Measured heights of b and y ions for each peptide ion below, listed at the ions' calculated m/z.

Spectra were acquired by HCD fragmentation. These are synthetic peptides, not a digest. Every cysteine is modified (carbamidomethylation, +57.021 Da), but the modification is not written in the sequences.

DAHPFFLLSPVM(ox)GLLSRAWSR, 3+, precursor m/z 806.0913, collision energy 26
175.119 3 y1
324.130 87 b3
568.251 4 b5
694.877 3 y12^2
715.320 4 b6
738.393 23 y13^2
794.935 9 y14^2
828.404 4 b7
851.477 10 y15^2
925.011 8 y16^2
941.488 3 b8
998.545 9 y17^2
1047.072 100 y18^2

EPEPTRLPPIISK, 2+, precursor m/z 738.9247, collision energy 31
147.113 29 y1
227.103 8 b2
234.145 100 y2
347.229 38 y3
356.145 3 b3
412.219 1 b7^2
460.313 1 y4
460.745 8 b8^2
509.272 14 b9^2
557.366 9 y5
561.356 25 y10^2
565.814 9 b10^2
622.356 5 b11^2
625.877 6 y11^2
654.419 28 y6
674.403 72 y12^2
710.347 8 b6
767.503 5 y7
823.431 13 b7
920.484 4 b8
923.604 1 y8
1121.704 24 y10
1130.620 39 b10
1243.704 33 b11
1330.737 9 b12
1347.799 1 y12

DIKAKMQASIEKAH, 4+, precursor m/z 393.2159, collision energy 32
156.077 100 y1
227.114 26 y2
229.118 4 b2
299.171 3 y5^2
342.687 3 y6^2
355.209 15 y3
378.206 3 y7^2
405.217 4 y11^3
428.250 4 b4
442.235 12 y8^2
447.915 6 y12^3
484.251 24 y4
487.260 3 b9^2
507.755 5 y9^2
571.803 3 y10^2
597.336 7 y5
607.322 5 y11^2
684.367 7 y6
755.405 4 y7

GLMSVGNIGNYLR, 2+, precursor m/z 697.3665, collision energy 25
171.113 4 b2
175.119 6 y1
288.203 5 y2
302.153 7 b3
389.185 9 b4
451.266 4 y3
488.254 6 b5
503.277 4 y9^2
546.793 5 y10^2
565.309 5 y4
612.314 16 y11^2
622.331 48 y5
735.415 16 y6
772.402 6 b8
849.458 17 y7
906.479 100 y8
1005.548 22 y9
1092.580 27 y10
1223.620 6 y11

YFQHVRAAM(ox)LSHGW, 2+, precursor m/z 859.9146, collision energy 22
399.178 50 y3
486.210 25 y4
729.359 100 b12^2
757.870 100 b13^2

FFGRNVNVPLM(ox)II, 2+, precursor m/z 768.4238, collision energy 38
132.102 5 y1
245.186 17 y2
295.144 5 b2
352.166 1 b3
361.193 2 b6^2
392.221 17 y3
418.214 17 b7^2
467.748 15 b8^2
505.305 1 y4
508.267 12 b4
516.275 14 b9^2
572.817 2 b10^2
602.358 15 y5
622.310 11 b5
646.334 1 b11^2
721.378 12 b6
835.421 91 b7
934.489 100 b8
1031.542 4 b9
1144.626 22 b10
1291.662 7 b11

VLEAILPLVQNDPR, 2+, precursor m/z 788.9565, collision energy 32
175.119 3 y1
213.160 22 b2
272.172 100 y2
342.202 15 b3
413.239 36 b4
469.756 2 y8^2
526.324 18 b5
629.300 4 y5
639.408 2 b6
728.369 3 y6
841.453 2 y7
938.505 76 y8
1051.589 24 y9
1164.674 7 y10
1235.711 4 y11
1364.753 3 y12

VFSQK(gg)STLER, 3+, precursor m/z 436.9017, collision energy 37
175.119 49 y1
247.144 15 b2
304.162 24 y2
334.176 2 b3
417.246 32 y3
424.235 3 y6^2
462.235 2 b4
503.272 2 b8^2
518.293 44 y4
531.781 1 y8^2
605.325 100 y5
847.463 26 y6
975.522 4 y7
1062.554 3 y8